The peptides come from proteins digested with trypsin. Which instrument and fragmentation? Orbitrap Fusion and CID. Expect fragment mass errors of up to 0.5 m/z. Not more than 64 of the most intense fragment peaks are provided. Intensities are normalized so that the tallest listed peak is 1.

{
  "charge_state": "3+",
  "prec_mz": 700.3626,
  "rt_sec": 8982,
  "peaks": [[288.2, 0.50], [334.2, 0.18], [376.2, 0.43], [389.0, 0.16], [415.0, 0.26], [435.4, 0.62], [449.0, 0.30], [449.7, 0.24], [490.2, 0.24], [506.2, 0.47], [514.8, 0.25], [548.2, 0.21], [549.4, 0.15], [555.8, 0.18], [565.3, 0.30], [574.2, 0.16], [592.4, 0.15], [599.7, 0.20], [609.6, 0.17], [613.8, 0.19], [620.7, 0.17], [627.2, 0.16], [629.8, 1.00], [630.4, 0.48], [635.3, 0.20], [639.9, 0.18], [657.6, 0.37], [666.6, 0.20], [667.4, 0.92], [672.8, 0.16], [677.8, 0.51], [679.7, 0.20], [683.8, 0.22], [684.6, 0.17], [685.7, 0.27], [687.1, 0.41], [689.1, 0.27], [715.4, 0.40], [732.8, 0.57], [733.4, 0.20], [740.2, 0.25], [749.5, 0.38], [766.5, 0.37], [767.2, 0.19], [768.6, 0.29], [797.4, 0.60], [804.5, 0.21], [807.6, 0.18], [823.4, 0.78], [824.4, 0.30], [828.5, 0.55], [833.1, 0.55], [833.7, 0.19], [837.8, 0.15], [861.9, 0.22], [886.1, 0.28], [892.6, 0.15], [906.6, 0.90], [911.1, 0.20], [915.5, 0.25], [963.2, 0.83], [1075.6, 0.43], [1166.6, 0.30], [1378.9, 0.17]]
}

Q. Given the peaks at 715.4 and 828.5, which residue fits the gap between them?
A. With a residue mass of 113.1, leucine or isoleucine (L/I) matches the gap of 113.1.

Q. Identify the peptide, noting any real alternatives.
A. (tmt)-ALDSVISMTEGMEAFLR - very strong, 99%

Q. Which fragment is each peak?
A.
288.2,y2
435.4,y3
506.2,y4
514.8,b8-18(2+)
565.3,b9-18(2+)
574.2,b9(2+)
629.8,b10-18(2+)
635.3,y5
667.4,b11(2+)
715.4,b5
732.8,b12(2+)
766.5,y6
797.4,b13(2+)
823.4,y7
824.4,y7 M+1
828.5,b6
833.1,b14(2+)
906.6,b15(2+)
915.5,b7
963.2,b16(2+)

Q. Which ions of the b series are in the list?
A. b5, b6, b7, b9, b11, b12, b13, b14, b15 and b16.

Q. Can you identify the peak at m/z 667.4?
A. The m/z 667.4 peak is b11(2+), meaning the first 11 residues (ALDSVISMTEG), charge 2+.

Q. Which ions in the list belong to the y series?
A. y2, y3, y4, y5, y6 and y7.